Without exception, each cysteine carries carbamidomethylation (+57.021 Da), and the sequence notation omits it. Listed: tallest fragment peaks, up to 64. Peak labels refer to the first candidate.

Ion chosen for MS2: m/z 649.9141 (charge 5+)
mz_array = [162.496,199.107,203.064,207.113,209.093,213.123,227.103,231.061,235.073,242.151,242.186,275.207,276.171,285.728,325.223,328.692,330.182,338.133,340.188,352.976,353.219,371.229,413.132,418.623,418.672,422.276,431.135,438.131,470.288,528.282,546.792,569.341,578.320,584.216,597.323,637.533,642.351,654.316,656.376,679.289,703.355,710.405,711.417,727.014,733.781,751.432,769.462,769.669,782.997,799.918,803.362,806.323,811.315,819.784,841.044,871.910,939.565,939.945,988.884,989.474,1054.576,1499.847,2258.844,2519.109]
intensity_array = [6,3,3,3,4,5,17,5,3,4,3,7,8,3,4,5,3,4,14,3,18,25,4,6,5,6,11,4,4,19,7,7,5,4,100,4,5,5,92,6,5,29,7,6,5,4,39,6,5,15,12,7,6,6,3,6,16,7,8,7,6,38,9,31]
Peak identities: 275.207 y2, 422.276 y3, 569.341 y4, 656.376 y5, 328.692 y5^2, 769.462 y6, 939.565 y8, 470.288 y8^2, 1054.576 y9, 578.320 y10^2, 939.945 y16^2, 989.474 y17^2, 803.362 y21^3, 242.186 b2, 371.229 b3, 597.323 b5, 710.405 b6, 769.669 b20^3, 2519.109 y22-NH3, 353.219 b3-H2O, 199.107 internal EP-CO, 203.064 internal DD-CO, 209.093 internal EP-H2O, 227.103 internal EP, 231.061 internal DD, 242.151 internal LQ, 276.171 internal FK, 340.188 internal IEP
Match: KIEPELQDDAEVHSHDCSTN[Deamidated]GLISFFKK
Confidence: 0.99
Modified residues: deamidation on N20
Calculated monoisotopic mass: 3244.5347 Da
Precursor mass error: -0.2 ppm
Bond coverage: 15 of 27

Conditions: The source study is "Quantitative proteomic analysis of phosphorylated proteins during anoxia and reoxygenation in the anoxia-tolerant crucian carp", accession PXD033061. Sample organism: Carassius carassius. Conditions of this sample: material: brain; extract: phosphopeptides (TiO2 enrichment). Enzyme used for proteolysis: trypsin. The instrument was Q Exactive.